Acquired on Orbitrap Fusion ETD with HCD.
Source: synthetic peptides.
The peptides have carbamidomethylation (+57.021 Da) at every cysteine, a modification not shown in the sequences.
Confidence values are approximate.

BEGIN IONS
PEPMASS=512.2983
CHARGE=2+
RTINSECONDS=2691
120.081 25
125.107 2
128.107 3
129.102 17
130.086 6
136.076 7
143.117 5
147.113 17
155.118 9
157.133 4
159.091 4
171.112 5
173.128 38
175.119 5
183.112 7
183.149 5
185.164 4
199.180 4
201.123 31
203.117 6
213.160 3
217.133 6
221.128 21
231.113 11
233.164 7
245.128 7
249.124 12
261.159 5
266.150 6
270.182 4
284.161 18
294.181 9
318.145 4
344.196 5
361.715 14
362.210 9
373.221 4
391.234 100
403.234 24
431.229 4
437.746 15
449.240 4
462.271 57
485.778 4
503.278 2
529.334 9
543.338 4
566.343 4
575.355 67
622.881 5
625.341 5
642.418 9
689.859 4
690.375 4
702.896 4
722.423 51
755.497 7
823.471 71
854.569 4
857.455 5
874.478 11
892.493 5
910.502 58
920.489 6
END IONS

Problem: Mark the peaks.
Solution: 147.113 -> y1 +K, 294.181 -> y2 +F, 391.234 -> y3 +P, 462.271 -> y4 +A, 575.355 -> y5 +L, 722.423 -> y6 +F, 361.715 -> y6^2, 823.471 -> y7 +T, 910.502 -> y8 +S, 201.123 -> b2 +LS, 449.240 -> b4 +TF, 129.102 -> y1-H2O, 130.086 -> y1-NH3, 373.221 -> y3-H2O, 403.234 -> y7-H2O^2, 892.493 -> y8-H2O, 183.112 -> b2-H2O, 284.161 -> b3-H2O, 431.229 -> b4-H2O, 173.128 -> a2, 217.133 -> internal PF-CO, 221.128 -> internal TF-CO, 231.113 -> internal TF-H2O, 233.164 -> internal FL-CO, 245.128 -> internal PF, 249.124 -> internal TF, 261.159 -> internal FL, 344.196 -> internal TFL-H2O, 362.210 -> internal TFL, 120.081 -> imm(F)

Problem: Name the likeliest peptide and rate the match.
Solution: LSTFLAPFK
Conf.: 99%

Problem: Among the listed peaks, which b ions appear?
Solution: b2 and b4.

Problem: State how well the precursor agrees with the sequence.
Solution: Error +1.9 ppm vs. calculated m/z 512.2973.